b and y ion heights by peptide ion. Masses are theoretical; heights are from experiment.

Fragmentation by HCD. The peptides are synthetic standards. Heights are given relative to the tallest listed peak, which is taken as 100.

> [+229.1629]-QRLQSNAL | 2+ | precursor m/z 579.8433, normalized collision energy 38
132.102 13 (y1)
203.139 17 (y2)
317.182 2 (y3)
358.229 8 (b1)
378.240 16 (b4++)
421.756 12 (b5++)
478.777 100 (b6++)
514.296 44 (b7++)
532.273 1 (y5)
627.414 6 (b3)
755.473 5 (b4)
801.458 5 (y7)
842.505 4 (b5)
956.547 8 (b6)
1027.585 2 (b7)

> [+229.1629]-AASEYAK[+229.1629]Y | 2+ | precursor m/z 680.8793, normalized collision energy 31
182.081 11 (y1)
301.207 100 (b1)
372.244 77 (b2)
459.276 35 (b3)
539.339 46 (y2)
588.319 74 (b4)
590.342 62 (b7++)
610.376 46 (y3)
751.382 41 (b5)
773.440 42 (y4)
822.419 49 (b6)
902.482 15 (y5)
989.514 36 (y6)
1060.551 22 (y7)

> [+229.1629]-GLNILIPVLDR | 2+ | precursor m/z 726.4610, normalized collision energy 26
175.119 99 (y1)
287.192 8 (b1)
290.146 3 (y2)
400.276 17 (b2)
403.230 4 (y3)
514.319 14 (b3)
599.351 39 (y5)
627.403 29 (b4)
712.435 15 (y6)
740.487 35 (b5)
825.519 28 (y7)
853.571 100 (b6)
938.603 10 (y8)
1049.692 7 (b8)
1052.646 20 (y9)
1165.730 8 (y10)
1277.803 60 (b10)

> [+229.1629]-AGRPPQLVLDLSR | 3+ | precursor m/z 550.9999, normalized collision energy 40
175.119 40 (y1)
257.669 4 (b3++)
262.151 5 (y2)
301.207 8 (b1)
354.721 8 (b5++)
375.235 58 (y3)
418.751 7 (b6++)
475.293 12 (b7++)
490.262 9 (y4)
514.330 4 (b3)
520.809 2 (y9++)
524.827 18 (b8++)
569.335 9 (y10++)
581.369 9 (b9++)
603.346 14 (y5)
638.882 100 (b10++)
675.896 2 (y12++)
695.424 7 (b11++)
702.414 17 (y6)
708.435 1 (b5)
738.940 8 (b12++)
815.499 15 (y7)
836.494 1 (b6)
943.557 7 (y8)
949.578 1 (b7)
1040.610 7 (y9)
1048.646 4 (b8)
1137.663 20 (y10)
1276.757 2 (b10)

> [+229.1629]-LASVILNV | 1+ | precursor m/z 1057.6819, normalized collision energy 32
343.254 29 (b1)
414.291 33 (b2)
501.323 57 (b3)
600.392 100 (b4)
713.476 90 (b5)
826.560 50 (b6)
940.603 23 (b7)

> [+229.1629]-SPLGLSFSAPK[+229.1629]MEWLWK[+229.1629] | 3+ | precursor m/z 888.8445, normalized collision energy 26
317.202 78 (b1)
376.276 33 (y1)
527.339 11 (b3)
562.355 33 (y2)
584.361 11 (b4)
675.439 22 (y3)
697.445 22 (b5)
772.466 22 (b11++)
784.477 11 (b6)
788.460 89 (y8++)
823.978 22 (y9++)
837.986 22 (b12++)
861.518 33 (y4)
867.494 22 (y10++)
902.508 44 (b13++)
941.029 11 (y11++)
984.544 33 (y12++)
990.561 11 (y5)
995.547 33 (b14++)
1018.577 22 (b8)
1052.089 33 (b15++)
1069.597 22 (y14++)
1089.614 22 (b9)
1121.602 11 (y6)
1145.129 11 (b16++)
1174.666 100 (y16++)
1575.912 11 (y8)

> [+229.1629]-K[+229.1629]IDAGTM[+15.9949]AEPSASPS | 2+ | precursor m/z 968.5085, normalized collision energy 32
203.103 86 (y2)
290.135 25 (y3)
361.172 2 (y4)
448.204 1 (y5)
545.257 46 (y6)
587.428 14 (b1)
596.344 18 (b7++)
631.863 23 (b8++)
674.299 1 (y7)
696.384 100 (b9++)
700.512 7 (b2)
744.910 9 (b10++)
788.426 14 (b11++)
823.945 10 (b12++)
867.461 11 (b13++)
886.576 5 (b4)
943.598 4 (b5)
1044.645 5 (b6)
1191.681 4 (b7)
1262.718 6 (b8)
1391.760 21 (b9)

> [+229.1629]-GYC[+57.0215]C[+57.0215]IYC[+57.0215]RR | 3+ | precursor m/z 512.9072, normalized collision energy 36
166.114 6 (y2++)
175.119 100 (y1)
246.129 16 (y3++)
287.192 18 (b1)
327.661 7 (y4++)
331.220 3 (y2)
384.203 6 (y5++)
450.255 73 (b2)
464.218 6 (y6++)
491.251 6 (y3)
544.233 6 (y7++)
610.286 88 (b3)
625.765 7 (y8++)
681.801 19 (b8++)
767.398 3 (y5)
770.316 75 (b4)
883.400 19 (b5)
1046.464 6 (b6)
1206.494 3 (b7)

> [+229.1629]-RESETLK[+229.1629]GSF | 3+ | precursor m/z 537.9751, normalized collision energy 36
166.086 56 (y1)
193.639 12 (b1++)
253.118 21 (y2)
258.161 15 (b2++)
301.677 7 (b3++)
310.140 4 (y3)
366.198 46 (b4++)
386.271 15 (b1)
416.722 34 (b5++)
473.264 29 (b6++)
602.346 13 (b3)
651.893 34 (b7++)
667.398 100 (y4)
680.403 22 (b8++)
723.919 18 (b9++)
731.389 18 (b4)
780.482 50 (y5)
832.436 24 (b5)
881.529 41 (y6)
945.520 34 (b6)
1010.572 7 (y7)
1097.604 15 (y8)
1226.647 7 (y9)

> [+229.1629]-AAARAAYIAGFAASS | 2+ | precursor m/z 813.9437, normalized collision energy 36
106.050 3 (y1)
193.082 19 (y2)
264.119 2 (y3)
301.207 7 (b1)
335.156 2 (y4)
372.244 3 (b2)
443.282 2 (b3)
452.764 10 (b7++)
509.306 14 (b8++)
544.824 17 (b9++)
573.335 63 (b10++)
599.383 2 (b4)
646.869 92 (b11++)
682.388 100 (b12++)
717.906 42 (b13++)
741.457 2 (b6)
761.422 13 (b14++)
904.520 4 (b7)
1017.604 4 (b8)
1088.641 5 (b9)
1145.663 12 (b10)
1292.731 4 (b11)
1326.680 2 (y14)
1363.768 2 (b12)

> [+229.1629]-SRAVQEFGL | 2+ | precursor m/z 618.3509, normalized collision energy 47
132.102 100 (y1)
189.123 74 (y2)
317.202 26 (b1)
322.208 26 (b4++)
336.192 8 (y3)
386.237 87 (b5++)
450.759 71 (b6++)
473.303 29 (b2)
524.293 8 (b7++)
544.340 16 (b3)
552.804 5 (b8++)
643.409 39 (b4)
771.467 21 (b5)
900.510 16 (b6)
919.500 5 (y8)

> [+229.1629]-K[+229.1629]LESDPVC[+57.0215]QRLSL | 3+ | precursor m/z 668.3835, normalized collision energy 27
219.134 1 (y2)
294.218 2 (b1++)
350.760 2 (b2++)
415.281 9 (b3++)
458.797 2 (b4++)
486.768 2 (y8++)
516.310 100 (b5++)
564.837 2 (b6++)
614.371 7 (b7++)
694.386 3 (b8++)
776.408 2 (y6)
875.477 1 (y7)
972.530 27 (y8)
1031.614 1 (b5)
1174.589 1 (y10)

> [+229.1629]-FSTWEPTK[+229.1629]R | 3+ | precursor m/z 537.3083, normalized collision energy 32
175.119 11 (y1)
365.742 100 (y4++)
377.239 4 (b1)
430.264 1 (y5++)
464.271 3 (b2)
523.303 11 (y6++)
565.318 14 (b3)
573.827 2 (y7++)
617.343 8 (y8++)
718.403 11 (b8++)
730.477 5 (y4)
751.398 14 (b4)
859.520 1 (y5)
880.440 34 (b5)